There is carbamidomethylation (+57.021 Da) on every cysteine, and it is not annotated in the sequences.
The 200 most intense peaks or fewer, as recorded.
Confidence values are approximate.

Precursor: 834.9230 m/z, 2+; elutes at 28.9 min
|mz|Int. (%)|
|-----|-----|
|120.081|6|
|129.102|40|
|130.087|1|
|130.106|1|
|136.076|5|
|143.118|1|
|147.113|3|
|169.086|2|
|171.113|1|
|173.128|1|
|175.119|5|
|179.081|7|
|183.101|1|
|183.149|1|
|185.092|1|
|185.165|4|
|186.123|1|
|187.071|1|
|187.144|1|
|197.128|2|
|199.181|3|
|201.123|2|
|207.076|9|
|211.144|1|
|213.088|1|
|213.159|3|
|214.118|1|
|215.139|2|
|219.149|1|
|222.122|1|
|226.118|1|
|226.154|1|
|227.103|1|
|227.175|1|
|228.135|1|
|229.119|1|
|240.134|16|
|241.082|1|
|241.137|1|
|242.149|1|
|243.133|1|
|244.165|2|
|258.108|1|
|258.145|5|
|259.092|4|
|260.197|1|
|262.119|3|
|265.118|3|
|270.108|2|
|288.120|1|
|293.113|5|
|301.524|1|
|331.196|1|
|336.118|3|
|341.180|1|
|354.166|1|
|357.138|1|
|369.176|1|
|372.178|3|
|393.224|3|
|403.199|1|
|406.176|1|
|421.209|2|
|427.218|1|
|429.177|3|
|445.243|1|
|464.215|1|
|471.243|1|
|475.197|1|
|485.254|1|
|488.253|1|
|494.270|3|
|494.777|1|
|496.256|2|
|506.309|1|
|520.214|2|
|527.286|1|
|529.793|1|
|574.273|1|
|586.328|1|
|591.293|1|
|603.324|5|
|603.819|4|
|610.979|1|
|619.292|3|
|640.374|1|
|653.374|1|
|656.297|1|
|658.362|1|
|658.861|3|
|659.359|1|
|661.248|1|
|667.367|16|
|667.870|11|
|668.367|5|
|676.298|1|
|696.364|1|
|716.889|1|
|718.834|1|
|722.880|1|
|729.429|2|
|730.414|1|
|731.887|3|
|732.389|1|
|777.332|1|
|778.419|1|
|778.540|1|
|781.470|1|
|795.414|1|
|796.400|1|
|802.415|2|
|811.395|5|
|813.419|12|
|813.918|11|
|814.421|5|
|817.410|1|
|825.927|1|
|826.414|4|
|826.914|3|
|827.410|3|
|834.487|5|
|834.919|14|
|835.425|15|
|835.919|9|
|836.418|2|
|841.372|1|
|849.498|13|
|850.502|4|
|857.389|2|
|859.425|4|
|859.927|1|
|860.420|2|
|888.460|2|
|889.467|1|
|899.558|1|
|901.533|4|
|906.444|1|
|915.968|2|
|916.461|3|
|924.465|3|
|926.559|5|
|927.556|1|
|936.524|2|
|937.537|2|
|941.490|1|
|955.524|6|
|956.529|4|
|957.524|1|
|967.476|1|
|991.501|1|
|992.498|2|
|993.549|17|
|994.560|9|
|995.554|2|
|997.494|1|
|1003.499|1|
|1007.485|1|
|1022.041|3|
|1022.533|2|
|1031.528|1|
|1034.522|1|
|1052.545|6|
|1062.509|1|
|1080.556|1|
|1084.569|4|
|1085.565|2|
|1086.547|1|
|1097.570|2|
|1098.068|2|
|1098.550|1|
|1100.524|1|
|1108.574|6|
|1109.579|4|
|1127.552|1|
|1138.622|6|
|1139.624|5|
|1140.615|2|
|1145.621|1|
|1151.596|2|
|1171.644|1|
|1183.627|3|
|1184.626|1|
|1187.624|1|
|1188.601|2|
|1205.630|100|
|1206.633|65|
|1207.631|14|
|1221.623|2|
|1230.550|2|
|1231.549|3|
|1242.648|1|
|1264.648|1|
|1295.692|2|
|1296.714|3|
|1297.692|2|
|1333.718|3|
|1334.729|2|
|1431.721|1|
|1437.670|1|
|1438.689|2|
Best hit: (+43.01)-YEKPDGSPVFIAFR
Confidence: 99%
Molecular formula: C78H113N19O22
Explained intensity: 55%
Protein: CD166 antigen (ALCAM, Q13740)
Taxon: Homo sapiens
Precursor neutral mass: 1667.831 Da
Peak assignments: y11 = 1205.630; y11 isotope = 1206.633; y9 = 993.549; internal-EK-H2O = 240.134; y12++ = 667.367; prec++ isotope = 835.425; y11 2nd isotope = 1207.631; prec++ = 834.919; y7 = 849.498; y12++ isotope = 667.870; b1 = 207.076; y9 isotope = 994.560; a1 = 179.081; y10 = 1108.574; immonium F = 120.081; internal-EK = 258.145; immonium Y = 136.076; y1 = 175.119; y11++ = 603.324; y12++ 2nd isotope = 668.367; y7 isotope = 850.502; y10 isotope = 1109.579; prec-NH3++ = 826.414; y11++ isotope = 603.819; y3 = 393.224; prec-NH3++ isotope = 826.914; b2 = 336.118; y13++ = 731.887; y12 = 1333.718; prec-NH3++ 2nd isotope = 827.410; y11-NH3 = 1188.601; internal-PDG = 270.108; y8 = 936.524; internal-PV = 197.128; y12 isotope = 1334.729; y13++ isotope = 732.389; internal-SP = 185.092; y11-H2O = 1187.624; internal-PD = 213.088; y5 = 653.374; internal-PDGS = 357.138; internal-KP = 226.154; y4 = 506.309; y12-H2O++ = 658.362; internal-KPD = 341.180; b3 = 464.215; internal-EK-H2O isotope = 241.137; y13-H2O++ = 722.880; b5 = 676.298

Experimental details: Sample organism: Homo sapiens. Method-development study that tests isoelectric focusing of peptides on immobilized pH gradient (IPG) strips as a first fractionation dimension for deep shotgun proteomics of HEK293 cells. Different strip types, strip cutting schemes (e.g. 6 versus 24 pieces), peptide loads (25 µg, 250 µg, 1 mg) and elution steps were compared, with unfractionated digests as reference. Recorded for this sample: run type: fraction series; strain: HEK293; material: cells; fraction: 07. The protease used was trypsin. Fragment ions were generated by HCD.